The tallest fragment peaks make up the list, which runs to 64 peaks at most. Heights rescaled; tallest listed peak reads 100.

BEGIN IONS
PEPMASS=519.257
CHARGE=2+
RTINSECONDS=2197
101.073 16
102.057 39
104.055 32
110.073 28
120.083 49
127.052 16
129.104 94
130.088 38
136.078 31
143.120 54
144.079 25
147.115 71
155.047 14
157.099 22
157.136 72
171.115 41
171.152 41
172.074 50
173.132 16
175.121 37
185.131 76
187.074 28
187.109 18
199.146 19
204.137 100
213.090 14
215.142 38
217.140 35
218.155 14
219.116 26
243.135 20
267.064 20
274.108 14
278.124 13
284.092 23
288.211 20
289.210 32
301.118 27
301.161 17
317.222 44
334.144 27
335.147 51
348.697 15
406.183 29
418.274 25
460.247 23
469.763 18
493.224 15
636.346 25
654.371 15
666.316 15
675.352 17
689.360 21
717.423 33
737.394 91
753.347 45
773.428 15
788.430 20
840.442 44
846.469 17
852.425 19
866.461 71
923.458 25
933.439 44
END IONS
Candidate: NGETW(+31.99)TIGK
Reliability: highly likely
Alternative assignments: none in contention
Modified residues: dioxidation on W5 | Elemental formula: C44H68N12O17 | Monoisotopic mass: 1036.4825 Da | Intensity explained: 34% | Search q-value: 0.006 | Source protein: YopX protein domain-containing protein (RAK27_17645, A0AAW9KEC1) | Protein positions: 14-22 | Organism: Carnobacterium maltaromaticum | Order not shown by the fragments: none
Annotated peaks: 102.06 (immonium E), 129.10 (y_1-H2O+), 130.09 (y_1-NH3+), 144.08 (a_2+), 147.12 (y_1+), 155.05 (b_2-NH3+), 172.07 (b_2+), 187.11 (y_2-NH3+), 204.14 (y_2+), 284.09 (b_3-NH3+), 301.12 (b_3+), 317.22 (y_3+), 418.27 (y_4+), 636.35 (y_5+), 737.39 (y_6+), 923.46 (y_8+)

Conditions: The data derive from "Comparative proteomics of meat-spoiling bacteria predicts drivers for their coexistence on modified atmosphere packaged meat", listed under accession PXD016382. Sample details: material: bacterial cells; medium: meat simulation medium; time: exponential growth phase. Protein digestion was performed with trypsin. Data were collected with HCD fragmentation on Q Exactive HF-X.